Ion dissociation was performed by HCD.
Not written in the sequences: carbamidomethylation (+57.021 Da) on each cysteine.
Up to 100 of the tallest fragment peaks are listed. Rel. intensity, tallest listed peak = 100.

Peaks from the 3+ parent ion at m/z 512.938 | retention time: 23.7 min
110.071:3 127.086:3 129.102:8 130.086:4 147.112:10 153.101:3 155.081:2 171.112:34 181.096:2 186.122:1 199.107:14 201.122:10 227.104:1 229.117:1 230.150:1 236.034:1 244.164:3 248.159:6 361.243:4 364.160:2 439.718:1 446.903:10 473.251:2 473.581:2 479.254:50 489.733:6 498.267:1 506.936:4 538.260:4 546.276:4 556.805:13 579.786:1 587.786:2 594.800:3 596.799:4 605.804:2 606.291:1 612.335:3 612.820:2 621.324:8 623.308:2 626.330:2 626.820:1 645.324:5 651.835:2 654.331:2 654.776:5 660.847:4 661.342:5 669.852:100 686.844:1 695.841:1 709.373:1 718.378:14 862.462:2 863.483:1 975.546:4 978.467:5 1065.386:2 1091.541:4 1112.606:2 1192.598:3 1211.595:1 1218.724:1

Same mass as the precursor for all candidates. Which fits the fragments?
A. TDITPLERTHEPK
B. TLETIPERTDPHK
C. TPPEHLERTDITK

C
Totals of matched b and y ions: 4 for A, 3 for B and 12 for C.

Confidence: 99%
Ions assigned: immonium H = 110.071 | y1-H2O = 129.102 | y1-NH3 = 130.086 | y1 = 147.112 | a2 = 171.112 | b2-H2O = 181.096 | b2 = 199.107 | int DI-CO = 201.122 | int DI = 229.117 | y2-H2O = 230.150 | y2 = 248.159 | y3 = 361.243 | int PEH = 364.160 | y11+++ = 446.903 | y12+++ = 479.254 | precursor-H2O+++ = 506.936 | y9++ = 556.805 | y10++ = 621.324 | b11++ = 645.324 | y11-H2O++ = 660.847 | y11-NH3++ = 661.342 | y11++ = 669.852 | b12-H2O++ = 686.844 | y12-H2O++ = 709.373 | y12++ = 718.378 | y7 = 862.462 | y8 = 975.546 | y9 = 1112.606